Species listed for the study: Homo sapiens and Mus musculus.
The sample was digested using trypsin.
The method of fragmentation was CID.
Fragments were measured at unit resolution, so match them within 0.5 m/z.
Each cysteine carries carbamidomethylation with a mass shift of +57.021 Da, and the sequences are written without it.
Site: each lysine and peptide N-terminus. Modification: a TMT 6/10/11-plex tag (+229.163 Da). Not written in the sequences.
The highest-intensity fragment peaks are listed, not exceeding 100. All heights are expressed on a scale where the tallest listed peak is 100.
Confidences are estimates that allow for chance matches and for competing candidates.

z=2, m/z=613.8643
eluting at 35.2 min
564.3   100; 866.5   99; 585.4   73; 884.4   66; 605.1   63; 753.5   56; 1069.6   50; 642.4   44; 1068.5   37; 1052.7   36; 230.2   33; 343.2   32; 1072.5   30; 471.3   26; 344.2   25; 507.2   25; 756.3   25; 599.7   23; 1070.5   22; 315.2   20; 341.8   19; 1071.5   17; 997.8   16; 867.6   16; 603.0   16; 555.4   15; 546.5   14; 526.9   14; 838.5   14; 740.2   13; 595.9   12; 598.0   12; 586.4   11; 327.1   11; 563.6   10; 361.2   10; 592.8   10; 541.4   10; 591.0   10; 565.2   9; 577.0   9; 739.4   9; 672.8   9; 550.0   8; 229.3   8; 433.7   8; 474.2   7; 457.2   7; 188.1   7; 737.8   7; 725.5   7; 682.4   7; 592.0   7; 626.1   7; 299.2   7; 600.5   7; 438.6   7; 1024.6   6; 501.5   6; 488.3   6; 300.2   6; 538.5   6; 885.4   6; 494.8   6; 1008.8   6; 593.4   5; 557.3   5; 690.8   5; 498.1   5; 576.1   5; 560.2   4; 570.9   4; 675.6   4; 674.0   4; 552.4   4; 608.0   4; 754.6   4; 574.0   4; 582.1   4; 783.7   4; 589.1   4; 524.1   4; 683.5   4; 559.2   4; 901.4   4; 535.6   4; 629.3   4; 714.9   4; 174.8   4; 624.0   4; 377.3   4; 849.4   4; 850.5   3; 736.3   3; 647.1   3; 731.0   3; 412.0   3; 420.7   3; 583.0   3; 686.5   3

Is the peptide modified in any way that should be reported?
No, none to report.

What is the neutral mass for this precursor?
Take the m/z, subtract 1.00728, multiply what remains by 2, and you get 1225.714 Da.

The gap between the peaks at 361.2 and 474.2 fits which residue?
For a gap of 113.0, the match is leucine or isoleucine (L/I), with residue mass 113.1.

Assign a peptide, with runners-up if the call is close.
IQNPALWR [0.99]

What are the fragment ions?
866.5 -> b6 | 585.4 -> b3 | 884.4 -> y7 | 605.1 -> parent-18^2 | 753.5 -> b5 | 642.4 -> y5 | 1052.7 -> b7 | 343.2 -> b1 | 471.3 -> b2 | 756.3 -> y6 | 315.2 -> a1 | 867.6 -> b6 13C | 586.4 -> b3 13C | 361.2 -> y2 | 739.4 -> y6-17 | 474.2 -> y3 | 457.2 -> y3-17 | 682.4 -> b4 | 885.4 -> y7 13C | 557.3 -> a3 | 754.6 -> b5 13C | 683.5 -> b4 13C